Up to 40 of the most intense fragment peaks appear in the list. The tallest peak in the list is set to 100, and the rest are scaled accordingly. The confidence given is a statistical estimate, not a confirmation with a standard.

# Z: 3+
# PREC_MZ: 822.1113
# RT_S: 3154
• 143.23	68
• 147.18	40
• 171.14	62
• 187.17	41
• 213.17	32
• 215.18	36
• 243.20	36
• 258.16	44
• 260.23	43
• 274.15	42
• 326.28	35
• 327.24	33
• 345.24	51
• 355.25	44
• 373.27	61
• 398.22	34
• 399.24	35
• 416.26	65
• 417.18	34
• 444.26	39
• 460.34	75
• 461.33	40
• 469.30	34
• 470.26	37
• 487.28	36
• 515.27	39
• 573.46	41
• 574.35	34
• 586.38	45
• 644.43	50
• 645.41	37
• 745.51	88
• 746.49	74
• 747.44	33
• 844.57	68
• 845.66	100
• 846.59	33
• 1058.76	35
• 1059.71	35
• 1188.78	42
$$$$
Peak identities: y1 at 147.18; y2 at 260.23; y3 at 373.27; y4 at 460.34; y5 at 573.46; y6 at 644.43; y7 at 745.51; y8 at 844.57; y10 at 1058.76; b2 at 171.14; b3 at 258.16; b5 at 444.26; b6 at 515.27; b7 at 586.38; y3-H2O at 355.25; a2 at 143.23; y3^2+ or b4^2+ at 187.17
Match: AVSDAAAGEYASAIETLVTAISLIK
Match confidence: confident, 99%
Other contenders: n/a
Modified residues: none; Chemical formula: C109H182N26O38; Precursor mass error: +0.5 ppm; Explained intensity: 48%; Backbone bonds with an ion: 14 of 24; Protein match: Cleavage and polyadenylation specificity factor subunit 6 (LOC551973, A0A7M7IIC5); Precursor neutral mass: 2463.312 Da

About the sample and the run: The sample comes from Apis mellifera. The sample: material: hemocytes; extract: cell-surface tryptic shaving peptides. Proteolytic enzyme: trypsin. Run on Orbitrap Exploris 240, fragmented with HCD. MS2 resolution: low (0.5 m/z tolerance).